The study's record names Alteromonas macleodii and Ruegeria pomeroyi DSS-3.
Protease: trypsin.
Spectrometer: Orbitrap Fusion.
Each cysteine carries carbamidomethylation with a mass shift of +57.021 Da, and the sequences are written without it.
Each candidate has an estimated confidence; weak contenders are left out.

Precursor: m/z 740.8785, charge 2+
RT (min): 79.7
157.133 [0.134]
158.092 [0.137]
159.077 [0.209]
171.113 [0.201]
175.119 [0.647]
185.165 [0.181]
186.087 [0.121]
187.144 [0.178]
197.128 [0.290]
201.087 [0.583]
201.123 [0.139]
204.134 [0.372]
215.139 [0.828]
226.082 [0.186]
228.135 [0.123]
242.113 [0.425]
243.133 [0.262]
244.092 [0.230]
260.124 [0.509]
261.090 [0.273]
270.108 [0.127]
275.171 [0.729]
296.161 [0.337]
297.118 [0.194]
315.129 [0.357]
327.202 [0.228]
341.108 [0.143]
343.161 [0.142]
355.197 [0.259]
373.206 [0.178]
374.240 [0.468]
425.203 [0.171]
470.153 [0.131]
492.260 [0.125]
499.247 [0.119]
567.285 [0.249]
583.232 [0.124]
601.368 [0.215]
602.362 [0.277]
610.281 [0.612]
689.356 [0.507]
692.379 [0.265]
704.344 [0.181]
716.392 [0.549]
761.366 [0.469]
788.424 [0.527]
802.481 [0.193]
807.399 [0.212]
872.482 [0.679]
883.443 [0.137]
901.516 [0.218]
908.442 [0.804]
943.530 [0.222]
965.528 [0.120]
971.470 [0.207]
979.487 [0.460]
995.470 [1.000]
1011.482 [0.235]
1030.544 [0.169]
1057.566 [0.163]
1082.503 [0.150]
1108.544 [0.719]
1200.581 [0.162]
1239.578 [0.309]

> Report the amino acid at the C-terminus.
The residue is arginine (R).

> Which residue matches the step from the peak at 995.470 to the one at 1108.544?
The match is leucine or isoleucine (L/I): gap 113.074, residue mass 113.084.

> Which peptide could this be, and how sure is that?
TGTLLSFGHGYTAR
Probability: 99%

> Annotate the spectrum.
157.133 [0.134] [unassigned]
158.092 [0.137] [y1-NH3+]
159.077 [0.209] [b2+]
171.113 [0.201] [unassigned]
175.119 [0.647] [y1+]
185.165 [0.181] [unassigned]
186.087 [0.121] [unassigned]
187.144 [0.178] [unassigned]
197.128 [0.290] [unassigned]
201.087 [0.583] [unassigned]
201.123 [0.139] [unassigned]
204.134 [0.372] [unassigned]
215.139 [0.828] [unassigned]
226.082 [0.186] [unassigned]
228.135 [0.123] [unassigned]
242.113 [0.425] [b3-H2O+]
243.133 [0.262] [unassigned]
244.092 [0.230] [unassigned]
260.124 [0.509] [b3+]
261.090 [0.273] [unassigned]
270.108 [0.127] [unassigned]
275.171 [0.729] [unassigned]
296.161 [0.337] [unassigned]
297.118 [0.194] [unassigned]
315.129 [0.357] [unassigned]
327.202 [0.228] [unassigned]
341.108 [0.143] [unassigned]
343.161 [0.142] [unassigned]
355.197 [0.259] [b4-H2O+]
373.206 [0.178] [b4+]
374.240 [0.468] [unassigned]
425.203 [0.171] [unassigned]
470.153 [0.131] [unassigned]
492.260 [0.125] [y4-H2O+]
499.247 [0.119] [unassigned]
567.285 [0.249] [y5+]
583.232 [0.124] [unassigned]
601.368 [0.215] [unassigned]
602.362 [0.277] [unassigned]
610.281 [0.612] [unassigned]
689.356 [0.507] [unassigned]
692.379 [0.265] [unassigned]
704.344 [0.181] [y6+]
716.392 [0.549] [unassigned]
761.366 [0.469] [y7+]
788.424 [0.527] [unassigned]
802.481 [0.193] [unassigned]
807.399 [0.212] [unassigned]
872.482 [0.679] [unassigned]
883.443 [0.137] [unassigned]
901.516 [0.218] [unassigned]
908.442 [0.804] [y8+]
943.530 [0.222] [unassigned]
965.528 [0.120] [unassigned]
971.470 [0.207] [unassigned]
979.487 [0.460] [unassigned]
995.470 [1.000] [y9+]
1011.482 [0.235] [unassigned]
1030.544 [0.169] [unassigned]
1057.566 [0.163] [unassigned]
1082.503 [0.150] [unassigned]
1108.544 [0.719] [y10+]
1200.581 [0.162] [unassigned]
1239.578 [0.309] [unassigned]